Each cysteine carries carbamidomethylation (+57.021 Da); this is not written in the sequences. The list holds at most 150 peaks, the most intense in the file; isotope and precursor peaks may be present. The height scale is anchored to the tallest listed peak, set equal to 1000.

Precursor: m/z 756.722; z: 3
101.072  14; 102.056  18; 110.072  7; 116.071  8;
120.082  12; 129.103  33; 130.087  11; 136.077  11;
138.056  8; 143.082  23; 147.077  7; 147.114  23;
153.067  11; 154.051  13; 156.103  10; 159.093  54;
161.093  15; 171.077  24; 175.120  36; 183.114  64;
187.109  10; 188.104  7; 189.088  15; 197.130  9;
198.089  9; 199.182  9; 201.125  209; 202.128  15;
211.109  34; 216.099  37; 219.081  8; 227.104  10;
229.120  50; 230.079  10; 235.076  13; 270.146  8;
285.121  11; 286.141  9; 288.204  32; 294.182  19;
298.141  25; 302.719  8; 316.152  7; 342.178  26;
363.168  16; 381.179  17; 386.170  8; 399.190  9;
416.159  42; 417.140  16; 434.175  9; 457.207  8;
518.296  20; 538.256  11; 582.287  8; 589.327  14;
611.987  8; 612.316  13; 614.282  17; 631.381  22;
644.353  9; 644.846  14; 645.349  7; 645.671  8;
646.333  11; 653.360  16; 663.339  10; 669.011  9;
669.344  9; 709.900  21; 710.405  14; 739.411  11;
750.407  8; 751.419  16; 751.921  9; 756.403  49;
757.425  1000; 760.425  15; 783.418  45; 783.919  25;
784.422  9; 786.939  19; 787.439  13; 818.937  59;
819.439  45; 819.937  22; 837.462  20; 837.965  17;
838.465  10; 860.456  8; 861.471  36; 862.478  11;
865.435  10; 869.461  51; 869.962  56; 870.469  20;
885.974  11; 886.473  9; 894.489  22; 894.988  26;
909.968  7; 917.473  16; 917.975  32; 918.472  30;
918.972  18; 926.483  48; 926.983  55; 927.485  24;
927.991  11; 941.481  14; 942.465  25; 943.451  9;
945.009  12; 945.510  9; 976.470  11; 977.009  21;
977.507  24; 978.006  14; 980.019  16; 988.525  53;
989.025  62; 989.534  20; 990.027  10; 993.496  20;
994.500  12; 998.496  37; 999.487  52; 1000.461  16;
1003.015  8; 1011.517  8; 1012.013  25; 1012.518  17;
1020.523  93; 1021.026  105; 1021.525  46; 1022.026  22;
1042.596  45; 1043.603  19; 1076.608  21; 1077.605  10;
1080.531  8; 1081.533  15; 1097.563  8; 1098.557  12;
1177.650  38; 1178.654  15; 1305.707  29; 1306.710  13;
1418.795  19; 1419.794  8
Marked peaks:
- y1 +R, 175.120
- y2 +L, 288.204
- y4 +TE, 518.296
- y5 +I, 631.381
- y6 +E, 760.425
- y7 +T, 861.471
- y9 +SK, 1076.608
- y10 +T, 1177.650
- y10^2, 589.327
- y11 +Q, 1305.707
- y11^2, 653.360
- y12 +I, 1418.795
- y12^2, 709.900
- y13^2 +M[Oxidation], 783.418
- y14^2 +A, 818.937
- y15^2 +T, 869.461
- y16^2 +N, 926.483
- y17^2 +T, 977.009
- y18^2 +S, 1020.523
- b2 +EV, 229.120
- b3 +S, 316.152
- y11-H2O^2, 644.353
- y11-NH3^2, 644.846
- y13-CH4SO^2, 751.419
- y14-CH4SO^2, 786.939
- y15-CH4SO^2, 837.462
- y15-H2O^2, 860.456
- y16-CH4SO^2, 894.489
- y16-H2O^2, 917.473
- y16-NH3^2, 917.975
- y17-CH4SO^2, 945.009
- y18-CH4SO^2, 988.525
- y18-H2O^2, 1011.517
- y18-NH3^2, 1012.013
- b2-H2O, 211.109
- b3-H2O, 298.141
- b4-H2O, 399.190
- b6-H2O, 614.282
- a1, 102.056
- a2, 201.125
- ST-CO internal, 161.093
- ST-H2O internal, 171.077
- VS internal, 187.109
- TN-CO internal, 188.104
- ST internal, 189.088
- TN-H2O internal, 198.089
- TN internal, 216.099
- AM[Oxidation] internal, 219.081
- NTAM[Oxidation] internal, 434.175
- Imm-Q, 101.072
- a2 13C, 202.128
- y11-NH3^2 13C, 645.349
- y12^2 13C, 710.405
- y13-CH4SO^2 13C, 751.921
- y13^2 13C, 783.919
- y13^2 13C2, 784.422
- y14-CH4SO^2 13C, 787.439
- y14^2 13C, 819.439
- y14^2 13C2, 819.937
- y15-CH4SO^2 13C, 837.965
- y15-CH4SO^2 13C2, 838.465
- y7 13C, 862.478
- y15^2 13C, 869.962
- y15^2 13C2, 870.469
- y16-CH4SO^2 13C, 894.988
- y16-NH3^2 13C, 918.472
- y16-NH3^2 13C2, 918.972
- y16^2 13C, 926.983
- y16^2 13C2, 927.485
- y16^2 13C3, 927.991
- y17-CH4SO^2 13C, 945.510
- y17^2 13C, 977.507
- y17^2 13C2, 978.006
- y18-CH4SO^2 13C, 989.025
- y18-CH4SO^2 13C2, 989.534
- y18-CH4SO^2 13C3, 990.027
- y18-NH3^2 13C, 1012.518
- y18^2 13C, 1021.026
- y18^2 13C2, 1021.525
- y18^2 13C3, 1022.026
- y9 13C, 1077.605
- y10 13C, 1178.654
- y11 13C, 1306.710
- y12 13C, 1419.794
ID: EVSTNTAM[Oxidation]IQTSKTEITELR [99%]
Modifications: oxidation on M8
Monoisotopic mass: 2267.1315 Da
Bond coverage: 16 of 19
Organism: Homo sapiens
Stretches of unproven order: E1-V2, S12-K13, T17-E18

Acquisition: This one is from Homo sapiens. Experimental condition: material: saliva; clinical group: healthy; fraction: 1. Digestion enzyme: trypsin. Method used for fragmentation: HCD.